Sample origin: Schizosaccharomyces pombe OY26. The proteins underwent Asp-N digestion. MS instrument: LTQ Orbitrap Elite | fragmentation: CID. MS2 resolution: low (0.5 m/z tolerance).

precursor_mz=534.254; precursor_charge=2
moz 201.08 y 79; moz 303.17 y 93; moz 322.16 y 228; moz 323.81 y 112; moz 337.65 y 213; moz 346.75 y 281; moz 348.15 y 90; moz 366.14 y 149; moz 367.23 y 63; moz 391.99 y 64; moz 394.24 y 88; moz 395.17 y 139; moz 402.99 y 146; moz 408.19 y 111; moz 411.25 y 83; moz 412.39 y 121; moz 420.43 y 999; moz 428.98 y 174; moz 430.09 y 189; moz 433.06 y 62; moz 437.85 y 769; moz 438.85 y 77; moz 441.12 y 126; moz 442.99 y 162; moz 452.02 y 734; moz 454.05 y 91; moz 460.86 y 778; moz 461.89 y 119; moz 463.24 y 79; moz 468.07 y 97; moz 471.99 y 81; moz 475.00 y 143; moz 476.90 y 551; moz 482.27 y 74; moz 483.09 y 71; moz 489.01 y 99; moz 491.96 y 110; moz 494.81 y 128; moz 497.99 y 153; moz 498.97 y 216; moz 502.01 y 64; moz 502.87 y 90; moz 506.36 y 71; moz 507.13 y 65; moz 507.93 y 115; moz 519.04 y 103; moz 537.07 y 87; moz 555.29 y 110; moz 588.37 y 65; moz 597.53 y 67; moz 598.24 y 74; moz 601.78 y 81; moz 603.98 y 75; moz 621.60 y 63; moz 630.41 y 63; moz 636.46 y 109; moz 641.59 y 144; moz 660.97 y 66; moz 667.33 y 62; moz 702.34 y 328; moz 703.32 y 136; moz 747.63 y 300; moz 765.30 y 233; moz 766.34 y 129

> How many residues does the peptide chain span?
Its length is 8 residues.

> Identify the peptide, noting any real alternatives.
DIHNREHF
How sure: very strong

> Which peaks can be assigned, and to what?
420.43  y6^2
452.02  b7^2
476.90  y7^2
702.34  y5
765.30  b6
366.14  b3
703.32  y5 13C
766.34  b6 13C
636.46  b5
303.17  y2
348.15  b3-18
463.24  b4-17
201.08  a2
588.37  y4

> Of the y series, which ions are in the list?
y2, y4, y5, y6 and y7.

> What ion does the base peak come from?
m/z: 420.43 | Ion: y6^2 | Description: the last 6 residues (HNREHF), charge 2+